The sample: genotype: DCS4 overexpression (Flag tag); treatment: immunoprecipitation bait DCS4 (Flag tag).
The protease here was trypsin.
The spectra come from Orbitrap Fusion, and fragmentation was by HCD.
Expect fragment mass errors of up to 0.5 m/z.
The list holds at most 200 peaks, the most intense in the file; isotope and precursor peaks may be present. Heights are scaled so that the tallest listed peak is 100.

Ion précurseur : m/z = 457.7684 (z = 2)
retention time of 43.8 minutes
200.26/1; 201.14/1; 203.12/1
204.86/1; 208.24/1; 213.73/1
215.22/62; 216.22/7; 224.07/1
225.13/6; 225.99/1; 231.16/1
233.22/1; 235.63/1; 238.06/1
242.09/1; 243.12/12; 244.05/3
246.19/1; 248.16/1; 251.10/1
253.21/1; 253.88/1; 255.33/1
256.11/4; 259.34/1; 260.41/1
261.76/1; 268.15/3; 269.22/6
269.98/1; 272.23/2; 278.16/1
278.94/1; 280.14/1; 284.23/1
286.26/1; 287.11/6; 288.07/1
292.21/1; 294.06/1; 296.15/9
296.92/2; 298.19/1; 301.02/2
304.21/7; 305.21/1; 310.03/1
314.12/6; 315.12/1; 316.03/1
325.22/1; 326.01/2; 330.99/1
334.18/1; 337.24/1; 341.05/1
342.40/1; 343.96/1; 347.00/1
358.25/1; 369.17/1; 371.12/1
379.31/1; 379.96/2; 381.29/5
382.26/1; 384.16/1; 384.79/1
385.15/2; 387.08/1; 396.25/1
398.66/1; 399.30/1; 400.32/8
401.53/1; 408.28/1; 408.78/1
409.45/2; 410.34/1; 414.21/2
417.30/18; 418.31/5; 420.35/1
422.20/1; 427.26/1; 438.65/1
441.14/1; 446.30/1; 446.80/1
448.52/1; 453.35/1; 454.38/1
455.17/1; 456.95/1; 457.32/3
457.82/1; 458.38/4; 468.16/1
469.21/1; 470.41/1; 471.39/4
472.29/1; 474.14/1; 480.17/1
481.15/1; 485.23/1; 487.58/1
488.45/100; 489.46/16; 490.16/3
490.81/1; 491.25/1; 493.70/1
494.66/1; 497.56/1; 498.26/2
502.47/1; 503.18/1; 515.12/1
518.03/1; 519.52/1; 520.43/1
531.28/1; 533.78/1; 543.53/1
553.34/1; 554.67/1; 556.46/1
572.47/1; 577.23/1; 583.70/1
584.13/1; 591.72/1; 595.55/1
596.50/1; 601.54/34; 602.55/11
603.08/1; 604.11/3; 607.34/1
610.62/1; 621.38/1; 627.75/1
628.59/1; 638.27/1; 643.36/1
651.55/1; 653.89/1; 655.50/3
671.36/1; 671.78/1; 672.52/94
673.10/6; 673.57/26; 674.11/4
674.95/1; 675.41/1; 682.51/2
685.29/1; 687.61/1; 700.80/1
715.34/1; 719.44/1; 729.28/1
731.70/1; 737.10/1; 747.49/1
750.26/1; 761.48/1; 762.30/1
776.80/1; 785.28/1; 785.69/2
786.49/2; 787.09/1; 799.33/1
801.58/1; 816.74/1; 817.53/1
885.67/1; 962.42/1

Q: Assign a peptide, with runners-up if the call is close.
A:
  EIAIALER [0.99]

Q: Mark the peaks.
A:
215.22: a2+
225.13: b2-H2O+
243.12: b2+
287.11: y2-NH3+
296.15: b3-H2O+
304.21: y2+
314.12: b3+
400.32: y3-NH3+
409.45: b4-H2O+
417.30: y3+
418.31: y3+ isotope
471.39: y4-NH3+
472.29: y4-NH3+ isotope
488.45: y4+
489.46: y4+ isotope
498.26: b5+
601.54: y5+
602.55: y5+ isotope
655.50: y6-NH3+
672.52: y6+

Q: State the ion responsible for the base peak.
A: That peak, m/z 488.45, is y4+: the last 4 residues (ALER), charge 1+.

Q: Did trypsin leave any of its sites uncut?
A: No site was missed.

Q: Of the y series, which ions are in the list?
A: y2, y3, y4, y5 and y6.

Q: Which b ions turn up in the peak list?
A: b2, b3 and b5.